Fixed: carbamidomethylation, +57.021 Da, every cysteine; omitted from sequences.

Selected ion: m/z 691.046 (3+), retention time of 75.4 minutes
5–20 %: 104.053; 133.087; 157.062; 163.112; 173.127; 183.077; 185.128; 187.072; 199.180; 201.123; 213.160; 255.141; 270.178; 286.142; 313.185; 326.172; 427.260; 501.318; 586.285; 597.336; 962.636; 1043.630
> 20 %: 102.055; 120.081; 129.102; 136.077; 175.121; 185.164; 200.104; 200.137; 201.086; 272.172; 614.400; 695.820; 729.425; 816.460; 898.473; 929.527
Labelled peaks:
ion	m/z
y1	175.121
y4	501.318
y5	614.400
y6	729.425
y7	816.460
y8	929.527
b2	200.104
b3	313.185
b10	898.473
b2-17	183.077
int. GLD	286.142
Imm-M	104.053
Call: AQIAASGLDAMLISDLINVR
P(correct): 90%
Theoretical neutral mass: 2070.1143 Da
Intensity explained: 36%
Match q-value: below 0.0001
Precursor neutral mass: 2070.116 Da
Order not fixed by the main ion series: A1-Q2, A4-A10, M11-L12, I17-V19

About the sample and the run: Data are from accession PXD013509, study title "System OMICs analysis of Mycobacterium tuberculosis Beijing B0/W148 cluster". Biological source: Mycobacterium tuberculosis. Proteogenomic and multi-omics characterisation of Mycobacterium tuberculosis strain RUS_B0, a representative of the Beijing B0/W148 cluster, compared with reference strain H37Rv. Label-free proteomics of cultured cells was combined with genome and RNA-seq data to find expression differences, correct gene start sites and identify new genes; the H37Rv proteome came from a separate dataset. Experimental condition: material: cells; medium: Middlebrook 7H9 with OADC; extract: whole-cell lysate, in-gel trypsin digest. The proteins underwent trypsin digestion. Measurements were performed with Q Exactive as the instrument.